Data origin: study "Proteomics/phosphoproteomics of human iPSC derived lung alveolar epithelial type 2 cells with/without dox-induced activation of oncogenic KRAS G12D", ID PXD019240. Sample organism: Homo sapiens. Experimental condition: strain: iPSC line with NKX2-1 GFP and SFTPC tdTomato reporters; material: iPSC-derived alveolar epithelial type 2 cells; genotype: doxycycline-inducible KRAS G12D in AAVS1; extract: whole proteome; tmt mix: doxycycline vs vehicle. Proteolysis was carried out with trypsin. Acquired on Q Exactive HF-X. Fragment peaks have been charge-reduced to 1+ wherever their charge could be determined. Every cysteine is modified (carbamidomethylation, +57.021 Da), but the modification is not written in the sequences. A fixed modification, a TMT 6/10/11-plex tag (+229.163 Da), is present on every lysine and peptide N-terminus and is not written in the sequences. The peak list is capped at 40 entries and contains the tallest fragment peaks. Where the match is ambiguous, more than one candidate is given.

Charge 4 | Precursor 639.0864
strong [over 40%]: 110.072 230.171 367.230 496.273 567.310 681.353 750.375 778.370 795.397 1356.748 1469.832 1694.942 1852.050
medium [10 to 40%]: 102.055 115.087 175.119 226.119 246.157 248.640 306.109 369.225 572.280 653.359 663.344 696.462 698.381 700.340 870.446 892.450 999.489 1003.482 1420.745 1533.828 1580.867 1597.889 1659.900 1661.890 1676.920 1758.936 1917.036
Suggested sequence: HEANNPQLKEGLQNM[Oxidation]EAR [0.99]
Modifications: oxidation on M15
Precursor error: -0.2 ppm
Share of listed intensity explained: 84%
Bond coverage: 11 of 17
Measured neutral mass: 2552.316 Da
Residues whose order the peaks leave open: K9-G11, L12-E16
Matched peaks: 102.055 imm E | 110.072 imm H | 175.119 y1 | 226.119 internal PQ | 230.171 intact tag | 246.157 y2 | 248.640 b2++ | 367.230 b1 | 496.273 b2 | 567.310 b3 | 572.280 y5-CH4SO | 653.359 a4 | 663.344 b4-H2O | 681.353 b4 | 696.462 internal PQLK | 700.340 y6-CH4SO | 778.370 b5-NH3 | 795.397 b5 | 870.446 y8-CH4SO | 892.450 b6 | 999.489 y9-CH4SO | 1003.482 b7-NH3 | 1356.748 y10-CH4SO | 1420.745 y10 | 1469.832 y11-CH4SO | 1533.828 y11 | 1597.889 y12-CH4SO | 1659.900 b11-NH3 | 1661.890 y12 | 1676.920 b11 | 1694.942 y13-CH4SO | 1758.936 y13